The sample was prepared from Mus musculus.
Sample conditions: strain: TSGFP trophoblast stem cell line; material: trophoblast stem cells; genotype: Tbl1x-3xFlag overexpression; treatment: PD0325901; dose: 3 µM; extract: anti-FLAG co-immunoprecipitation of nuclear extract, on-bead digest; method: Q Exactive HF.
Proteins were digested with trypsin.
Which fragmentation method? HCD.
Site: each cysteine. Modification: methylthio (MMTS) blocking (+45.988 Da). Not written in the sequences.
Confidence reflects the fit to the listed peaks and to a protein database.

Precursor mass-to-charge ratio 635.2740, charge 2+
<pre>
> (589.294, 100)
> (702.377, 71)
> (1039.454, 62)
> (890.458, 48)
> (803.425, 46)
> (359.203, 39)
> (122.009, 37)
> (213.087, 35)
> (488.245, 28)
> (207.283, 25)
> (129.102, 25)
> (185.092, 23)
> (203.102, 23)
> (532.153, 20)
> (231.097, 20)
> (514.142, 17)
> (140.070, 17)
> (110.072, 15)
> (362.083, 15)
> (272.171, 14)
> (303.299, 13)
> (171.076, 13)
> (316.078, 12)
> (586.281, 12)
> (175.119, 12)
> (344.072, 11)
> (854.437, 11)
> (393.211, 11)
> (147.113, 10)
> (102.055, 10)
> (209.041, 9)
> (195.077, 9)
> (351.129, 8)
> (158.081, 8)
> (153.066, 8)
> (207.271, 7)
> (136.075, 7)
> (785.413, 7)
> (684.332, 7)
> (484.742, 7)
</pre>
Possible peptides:
  ETCSTLTESPR: 0.99
Formula: C49H84N14O21S2 | Monoisotopic mass: 1268.5377 Da | Share of listed intensity explained: 65% | Protein match: Enhancer of mRNA-decapping protein 4 (Edc4, Q3UJB9) | Location: 841-851 | Stretches of unproven order: E1-T2
Annotated peaks:
<pre>
> (589.294, 100) "y5"
> (702.377, 71) "y6"
> (1039.454, 62) "y9"
> (890.458, 48) "y8"
> (803.425, 46) "y7"
> (359.203, 39) "y3"
> (122.009, 37) "unassigned"
> (213.087, 35) "b2-H2O"
> (488.245, 28) "y4"
> (207.283, 25) "unassigned"
> (129.102, 25) "unassigned"
> (185.092, 23) "internal SP"
> (203.102, 23) "a2"
> (532.153, 20) "unassigned"
> (231.097, 20) "b2"
> (514.142, 17) "unassigned"
> (140.070, 17) "unassigned"
> (110.072, 15) "unassigned"
> (362.083, 15) "b3-H2O"
> (272.171, 14) "y2"
> (303.299, 13) "unassigned"
> (171.076, 13) "unassigned"
> (316.078, 12) "unassigned"
> (586.281, 12) "unassigned"
> (175.119, 12) "y1"
> (344.072, 11) "unassigned"
> (854.437, 11) "unassigned"
> (393.211, 11) "y7-H2O++"
> (147.113, 10) "unassigned"
> (102.055, 10) "a1"
> (209.041, 9) "unassigned"
> (195.077, 9) "unassigned"
> (351.129, 8) "unassigned"
> (158.081, 8) "unassigned"
> (153.066, 8) "unassigned"
> (207.271, 7) "unassigned"
> (136.075, 7) "unassigned"
> (785.413, 7) "y7-H2O"
> (684.332, 7) "unassigned"
> (484.742, 7) "unassigned"
</pre>